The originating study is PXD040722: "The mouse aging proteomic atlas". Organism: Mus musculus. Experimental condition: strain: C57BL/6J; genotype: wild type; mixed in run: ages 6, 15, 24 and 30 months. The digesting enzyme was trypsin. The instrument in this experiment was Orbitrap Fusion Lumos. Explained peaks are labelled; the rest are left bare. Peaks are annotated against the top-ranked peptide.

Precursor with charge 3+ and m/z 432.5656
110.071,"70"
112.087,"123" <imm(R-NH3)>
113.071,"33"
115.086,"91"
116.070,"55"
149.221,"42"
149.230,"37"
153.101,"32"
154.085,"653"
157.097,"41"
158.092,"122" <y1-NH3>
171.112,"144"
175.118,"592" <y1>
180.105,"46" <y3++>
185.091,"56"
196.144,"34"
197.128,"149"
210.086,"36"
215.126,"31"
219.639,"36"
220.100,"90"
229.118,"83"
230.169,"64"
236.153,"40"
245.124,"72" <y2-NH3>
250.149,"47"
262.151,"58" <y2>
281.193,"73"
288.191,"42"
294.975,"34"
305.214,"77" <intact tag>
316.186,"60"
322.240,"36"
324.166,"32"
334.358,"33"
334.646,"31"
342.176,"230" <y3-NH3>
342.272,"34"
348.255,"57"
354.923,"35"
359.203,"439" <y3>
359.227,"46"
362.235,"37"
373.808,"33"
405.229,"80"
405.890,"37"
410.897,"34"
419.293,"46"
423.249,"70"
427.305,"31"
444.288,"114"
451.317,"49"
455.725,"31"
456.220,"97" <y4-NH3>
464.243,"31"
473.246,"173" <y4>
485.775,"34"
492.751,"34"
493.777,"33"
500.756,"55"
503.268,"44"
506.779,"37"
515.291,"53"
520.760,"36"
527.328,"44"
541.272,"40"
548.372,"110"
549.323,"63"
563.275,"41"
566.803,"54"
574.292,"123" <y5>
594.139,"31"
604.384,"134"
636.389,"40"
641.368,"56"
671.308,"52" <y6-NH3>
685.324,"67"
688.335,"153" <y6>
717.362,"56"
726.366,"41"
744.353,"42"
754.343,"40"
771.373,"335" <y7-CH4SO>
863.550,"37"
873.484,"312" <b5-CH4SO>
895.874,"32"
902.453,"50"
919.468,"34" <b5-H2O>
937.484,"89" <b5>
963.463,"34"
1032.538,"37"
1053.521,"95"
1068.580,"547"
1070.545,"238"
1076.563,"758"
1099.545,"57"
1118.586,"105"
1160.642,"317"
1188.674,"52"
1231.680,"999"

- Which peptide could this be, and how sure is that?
  [TMTpro]-RM[Oxidation]NTNPSR
How sure: 0.99

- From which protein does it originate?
  Large ribosomal subunit protein uL13 (Rpl13a, P19253), residues 61 to 68 (not unique: other genes encoding it, 1).

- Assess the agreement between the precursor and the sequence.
  The theoretical value, m/z 432.5652, yields a relative error of +1.0 ppm.

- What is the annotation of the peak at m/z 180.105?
  m/z 180.105 is labelled y3++, which refers to the last 3 residues (PSR), charge 2+.